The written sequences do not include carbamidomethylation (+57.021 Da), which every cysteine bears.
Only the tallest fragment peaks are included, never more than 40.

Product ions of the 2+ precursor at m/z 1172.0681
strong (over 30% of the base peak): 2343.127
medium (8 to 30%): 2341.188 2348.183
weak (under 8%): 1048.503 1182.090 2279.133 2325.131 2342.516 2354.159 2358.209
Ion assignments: 1048.503: b9; 2343.127: parent
Sequence: SVSYVVEFHPLTGDITM(+15.99)EFR - 60%; alternatively other - 40%
Measured neutral mass: 2342.122 Da

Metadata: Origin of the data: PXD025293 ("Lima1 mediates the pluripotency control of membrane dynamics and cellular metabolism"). The origin of the sample is Mus musculus. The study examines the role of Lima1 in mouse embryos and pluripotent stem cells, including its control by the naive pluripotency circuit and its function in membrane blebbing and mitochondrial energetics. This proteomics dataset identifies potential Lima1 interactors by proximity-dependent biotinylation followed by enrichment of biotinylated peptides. The sample: treatment: proximity-dependent biotinylation of Lima1 interactors; extract: anti-biotin antibody enrichment of biotinylated peptides. The proteins had been digested by trypsin. Mass spectrometer: timsTOF Pro. Charge deconvolution was applied to those fragments whose charge was readable.